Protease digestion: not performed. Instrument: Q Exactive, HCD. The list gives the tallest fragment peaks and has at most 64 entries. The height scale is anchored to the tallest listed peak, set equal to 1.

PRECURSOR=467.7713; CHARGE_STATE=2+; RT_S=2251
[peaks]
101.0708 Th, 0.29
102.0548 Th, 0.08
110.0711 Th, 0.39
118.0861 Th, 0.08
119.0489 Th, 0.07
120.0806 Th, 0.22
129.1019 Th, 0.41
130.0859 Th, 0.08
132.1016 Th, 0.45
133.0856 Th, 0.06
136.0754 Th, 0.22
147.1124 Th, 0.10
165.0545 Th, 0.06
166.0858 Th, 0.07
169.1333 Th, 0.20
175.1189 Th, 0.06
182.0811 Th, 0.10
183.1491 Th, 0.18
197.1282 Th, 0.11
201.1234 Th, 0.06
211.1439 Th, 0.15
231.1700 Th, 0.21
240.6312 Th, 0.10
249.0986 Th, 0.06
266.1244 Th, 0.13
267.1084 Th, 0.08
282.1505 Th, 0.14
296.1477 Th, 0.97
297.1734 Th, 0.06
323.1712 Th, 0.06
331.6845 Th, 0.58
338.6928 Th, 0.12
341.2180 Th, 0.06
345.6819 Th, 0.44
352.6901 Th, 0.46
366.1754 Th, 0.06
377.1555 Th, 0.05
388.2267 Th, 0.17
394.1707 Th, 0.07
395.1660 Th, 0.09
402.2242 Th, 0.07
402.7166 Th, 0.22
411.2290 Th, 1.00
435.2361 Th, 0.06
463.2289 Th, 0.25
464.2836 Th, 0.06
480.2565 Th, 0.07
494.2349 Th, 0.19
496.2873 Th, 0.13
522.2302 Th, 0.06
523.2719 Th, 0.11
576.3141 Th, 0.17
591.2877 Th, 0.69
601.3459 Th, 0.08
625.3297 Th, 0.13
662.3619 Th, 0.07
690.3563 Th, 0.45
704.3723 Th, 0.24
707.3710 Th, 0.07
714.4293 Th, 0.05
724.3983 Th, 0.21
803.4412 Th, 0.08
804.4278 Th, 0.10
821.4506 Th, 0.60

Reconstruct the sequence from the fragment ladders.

The neutral mass of the precursor (m/z 467.7713, 2+) is 933.528 Da.

y ions in order from the C-terminus, measured from water plus a proton (19.018):
y1 132.1016: +113.0838 = L/I
y2 231.1700: +99.0684 = V
y4 496.2873: +265.1173 = perhaps H + Q (order unknown)
y5 625.3297: +129.0424 = E
y6 724.3983: +99.0686 = V
y7 821.4506: +97.0523 = P
Intact peptide (MH+) less the final y ion: 113.08 = L/I

b ions: N-terminus first, starting mass one proton (1.007):
b2 211.1439: +210.1366 = perhaps L/I + P (order unknown)
b? 576.3141: +365.1702 = a stretch that the mass alone does not identify
b? 704.3723: +128.0582 = Q
b? 803.4412: +99.0689 = V
Gap between the last b ion and the whole peptide (MH+, less water): 113.08 = L/I

The complement of y 496.2873 lies 137.06 from b 576.3141: H

So the match is IPVEHQVL, and its mass works out to 933.528 Da. The masses do not tell L from I, so that choice is not read from the ladders.

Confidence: very strong
Marked peaks: 411.2290 = y7++, 591.2877 = int. PVEHQ, 821.4506 = y7, 352.6901 = b6++, 690.3563 = int. PVEHQV, 132.1016 = y1, 110.0711 = immonium H, 101.0708 = immonium Q, 463.2289 = int. PVEH, 704.3723 = b6, 402.7166 = y7-NH3++, 724.3983 = y6, 231.1700 = y2, 494.2349 = int. VEHQ, 183.1491 = a2, 576.3141 = b5, 211.1439 = b2, 496.2873 = y4, 625.3297 = y5, 804.4278 = y7-NH3, 395.1660 = int. EHQ, 803.4412 = b7, 102.0548 = immonium E, 402.2242 = b7++, 707.3710 = y6-NH3, 341.2180 = y3-H2O, 366.1754 = int. VEH, 377.1555 = int. EHQ-H2O